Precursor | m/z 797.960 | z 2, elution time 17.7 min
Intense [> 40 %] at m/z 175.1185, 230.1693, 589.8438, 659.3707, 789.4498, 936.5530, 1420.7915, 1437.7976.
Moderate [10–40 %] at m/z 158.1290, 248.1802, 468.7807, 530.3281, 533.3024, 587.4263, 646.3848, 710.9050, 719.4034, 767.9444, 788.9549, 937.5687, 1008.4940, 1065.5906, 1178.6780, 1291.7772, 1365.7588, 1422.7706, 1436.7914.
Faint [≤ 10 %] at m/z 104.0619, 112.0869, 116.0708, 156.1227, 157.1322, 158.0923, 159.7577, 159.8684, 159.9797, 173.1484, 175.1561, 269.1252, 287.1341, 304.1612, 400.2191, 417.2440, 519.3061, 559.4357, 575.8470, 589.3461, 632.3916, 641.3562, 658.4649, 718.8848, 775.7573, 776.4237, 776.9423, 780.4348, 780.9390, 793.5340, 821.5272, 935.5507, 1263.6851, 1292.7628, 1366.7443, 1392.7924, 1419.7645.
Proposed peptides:
1. [TMT6plex]-K[TMT6plex]AYDELIER (prob. 99%)
Mods: a TMT 6/10/11-plex tag on the N-terminus and a TMT 6/10/11-plex tag on K1
Elemental formula: C66[13C]8H121N15[15N]2O21
Monoisotopic mass: 1593.9132 Da
Share of listed intensity explained: 64%
Backbone bonds with an ion: 8 of 8
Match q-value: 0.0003
Measured neutral mass: 1593.905 Da
Ion assignments: 175.12: y1, 659.37: y5, 936.55: b4, 789.45: p-NH3++, 589.84: b6++, 230.17: tag ion, 530.33: y4, 533.30: b5++, 710.91: b8++, 646.38: b7++, 468.78: b4++, 1065.59: b5, 1008.49: y8, 587.43: b1, 1178.68: b6, 788.95: p-H2O++, 112.09: Imm-R-NH3, 158.09: y1-NH3, 304.16: y2, 417.24: y3, 287.13: y2-NH3, 658.46: b2, 821.53: b3, 559.44: a1, 641.36: y5-H2O, 400.22: y3-NH3, 793.53: a3

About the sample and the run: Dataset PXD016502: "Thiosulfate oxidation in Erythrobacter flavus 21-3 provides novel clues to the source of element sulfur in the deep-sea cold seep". The sample was taken from Qipengyuania flava. Sample conditions: strain: 21-3; genome: CP032228; material: cells; genotype: wild type; medium: 2216E marine broth in artificial seawater. Protein cleavage by trypsin. Instrument = Q Exactive Plus; fragmentation = HCD.